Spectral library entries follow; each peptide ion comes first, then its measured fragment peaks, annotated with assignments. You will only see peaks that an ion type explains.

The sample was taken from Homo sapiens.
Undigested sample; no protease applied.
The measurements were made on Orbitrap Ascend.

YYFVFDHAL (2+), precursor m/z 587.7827
1011.498 | 7 = y8,
848.432 | 70 = y7,
830.422 | 5 = y7-H2O,
701.363 | 24 = y6,
683.352 | 1 = y6-H2O,
602.294 | 25 = y5,
584.282 | 2 = y5-H2O,
509.240 | 2 = FVFD internal,
499.231 | 3 = VFDH internal,
474.203 | 8 = b3,
471.199 | 7 = FDHA internal,
455.226 | 8 = y4,
400.162 | 8 = FDH internal,
340.198 | 17 = y3,
327.134 | 25 = b2,
324.131 | 3 = DHA internal,
311.139 | 2 = YF internal,
299.139 | 100 = a2,
283.145 | 5 = YF-CO internal,
253.093 | 5 = DH internal,
225.098 | 2 = DH-CO internal,
209.103 | 6 = HA internal,
181.109 | 1 = HA-CO internal,
136.076 | 87 = immonium Y,
132.102 | 2 = y1,
120.081 | 10 = immonium F,
110.071 | 6 = immonium H
Conf.: 99%

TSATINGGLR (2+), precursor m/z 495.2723
888.490 | 8 = y9,
801.458 | 100 = y8,
730.420 | 73 = y7,
629.371 | 48 = y6,
516.289 | 71 = y5,
499.263 | 8 = y5-NH3,
486.268 | 8 = precursor-H2O++,
402.244 | 12 = y4,
343.160 | 11 = b4-H2O,
242.113 | 19 = b3-H2O,
189.087 | 28 = b2,
175.119 | 15 = y1,
171.077 | 19 = b2-H2O,
161.092 | 22 = a2
Conf.: 99%

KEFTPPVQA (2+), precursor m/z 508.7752
799.437 | 100 = b7,
781.429 | 25 = b7-H2O,
771.443 | 11 = a7,
603.314 | 69 = b5,
511.288 | 40 = y5,
506.261 | 36 = b4,
488.249 | 24 = b4-H2O,
422.242 | 10 = PPVQ internal,
350.687 | 8 = b6++,
218.114 | 9 = y2,
201.087 | 41 = y2-NH3,
120.081 | 16 = immonium F
Conf.: 98%

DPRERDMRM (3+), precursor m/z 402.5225
1090.524 | 100 = y8,
552.222 | 2 = y4,
437.201 | 3 = y3,
327.671 | 3 = b5++,
306.161 | 3 = y2
Conf.: 95%